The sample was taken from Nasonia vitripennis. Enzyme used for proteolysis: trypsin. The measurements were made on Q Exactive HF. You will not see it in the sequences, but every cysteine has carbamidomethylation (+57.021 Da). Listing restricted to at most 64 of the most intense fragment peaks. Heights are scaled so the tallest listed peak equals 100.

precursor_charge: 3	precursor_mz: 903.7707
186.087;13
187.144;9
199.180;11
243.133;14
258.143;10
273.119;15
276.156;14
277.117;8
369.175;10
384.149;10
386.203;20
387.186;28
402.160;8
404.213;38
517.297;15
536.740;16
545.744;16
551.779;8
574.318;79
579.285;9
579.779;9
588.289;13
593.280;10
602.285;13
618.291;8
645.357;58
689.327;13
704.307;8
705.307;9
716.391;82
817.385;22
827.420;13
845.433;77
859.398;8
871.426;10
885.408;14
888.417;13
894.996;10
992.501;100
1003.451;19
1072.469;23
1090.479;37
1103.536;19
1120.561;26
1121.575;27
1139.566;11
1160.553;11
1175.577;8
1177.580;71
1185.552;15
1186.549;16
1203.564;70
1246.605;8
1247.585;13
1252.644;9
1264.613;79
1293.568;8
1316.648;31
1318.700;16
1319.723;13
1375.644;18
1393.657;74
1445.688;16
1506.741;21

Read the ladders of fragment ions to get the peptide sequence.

The 3+ precursor ion, m/z 903.7707, has neutral mass 2708.290 Da.

y ladder from the C-terminus, baseline water + proton = 19.018:
y2 276.156: +257.138 = a gap that may be E + K, or R + T (this step gives no order)
y3 404.213: +128.057 = Q
y4 517.297: +113.084 = L/I
y5 574.318: +57.021 = G
y6 645.357: +71.039 = A
y7 716.391: +71.034 = A
y8 845.433: +129.042 = E
y9 992.501: +147.068 = F
y10 1120.561: +128.060 = Q
y11 1177.580: +57.019 = G
y12 1264.613: +87.033 = S
y13 1393.657: +129.044 = E
y14 1506.741: +113.084 = L/I
Whole peptide (MH+) minus the last y ion: 1202.56 = a gap that this step does not resolve

b series read N-terminus first; origin at a proton (1.007):
b? 618.291: +617.284 = a gap that this step does not resolve
b? 689.327: +71.036 = A
b? 817.385: +128.058 = Q
b? 888.417: +71.032 = A
b? 1003.451: +115.034 = D
b? 1090.479: +87.028 = S
b? 1203.564: +113.085 = L/I
b? 1316.648: +113.084 = L/I
b? 1445.688: +129.040 = E

Reading, N- to C-terminus: [617.284]AQADSLLESGQFEAAGLQ[257.138] (unresolved stretches are given as masses). Read L as L or I.

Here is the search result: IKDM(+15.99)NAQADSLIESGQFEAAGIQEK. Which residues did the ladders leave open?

Gap 617.284 -> IKDM(+15.99)N (617.284)
Gap 257.138 -> EK (257.138)
Peptide mass: 2708.296 Da (calculated).

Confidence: 99%
Fragment ions: 992.50 (y(9)); 716.39 (y(7)); 574.32 (y(5)); 1264.61 (y(12)); 845.43 (y(8)); 1393.66 (y(13)); 1177.58 (y(11)); 1203.56 (b(11)); 645.36 (y(6)); 404.21 (y(3)); 1090.48 (b(10)); 1316.65 (b(12)); 387.19 (y(3)-NH3); 1120.56 (y(10)); 1072.47 (b(10)-H2O); 817.39 (b(7)); 1506.74 (y(14)); 386.20 (y(3)-H2O); 1103.54 (y(21) 2+); 1003.45 (b(9)); 1375.64 (y(13)-H2O); 545.74 (b(10) 2+); 536.74 (b(10)-H2O 2+); 1186.55 (b(11)-H2O M+1); 1445.69 (b(13)); 517.30 (y(4)); 1185.55 (b(11)-H2O); 273.12 (int(SGQ)); 243.13 (int(IE)); 276.16 (y(2)); 602.29 (b(11) 2+); 186.09 (int(NA)); 827.42 (y(8)-H2O); 888.42 (b(8)); 1247.59 (y(12)-NH3); 689.33 (b(6)); 1139.57 (b(11)-CH4SO); 1160.55 (y(11)-NH3); 593.28 (b(11)-H2O 2+); 258.14 (y(2)-H2O); 1252.64 (b(12)-CH4SO); 1246.61 (y(12)-H2O); 618.29 (b(5)); 1175.58 (a(11)); 277.12 (int(FE)); 402.16 (int(QADS)); 859.40 (b(16) 2+); 551.78 (y(10)-H2O 2+)